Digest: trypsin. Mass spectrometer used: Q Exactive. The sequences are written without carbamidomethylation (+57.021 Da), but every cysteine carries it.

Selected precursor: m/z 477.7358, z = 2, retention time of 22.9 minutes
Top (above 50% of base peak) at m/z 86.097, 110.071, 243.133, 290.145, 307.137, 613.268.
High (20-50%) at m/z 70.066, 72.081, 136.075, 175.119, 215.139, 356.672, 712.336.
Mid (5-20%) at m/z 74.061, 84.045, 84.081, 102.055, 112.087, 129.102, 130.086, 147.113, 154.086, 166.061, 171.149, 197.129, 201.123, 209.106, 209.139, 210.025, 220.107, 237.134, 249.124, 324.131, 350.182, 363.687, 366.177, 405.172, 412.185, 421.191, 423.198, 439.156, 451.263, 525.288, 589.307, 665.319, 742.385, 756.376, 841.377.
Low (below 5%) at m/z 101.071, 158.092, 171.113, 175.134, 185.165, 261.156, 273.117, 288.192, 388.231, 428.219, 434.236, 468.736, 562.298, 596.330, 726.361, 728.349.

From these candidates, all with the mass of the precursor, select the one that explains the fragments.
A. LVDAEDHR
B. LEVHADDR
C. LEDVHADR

B fits best. Looking at matched b and y ions, we get 3 for A, 11 for B and 8 for C.

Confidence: 0.99
Identified fragments:
imm V: 72.081
imm E-H2O: 84.045
imm L/I: 86.097
imm E: 102.055
imm H: 110.071
imm R-NH3: 112.087
y1-NH3+: 158.092
y1+: 175.119
int VH-CO: 209.139
a2+: 215.139
int VH: 237.134
b2+: 243.133
y2-NH3+: 273.117
y2+: 290.145
y5++: 307.137
int HAD: 324.131
y6++: 356.672
int EVH: 366.177
y3+: 405.172
y7-H2O++: 412.185
y7++: 421.191
int VHAD: 423.198
int HADD: 439.156
y5+: 613.268
b6+: 665.319
y6+: 712.336
y7+: 841.377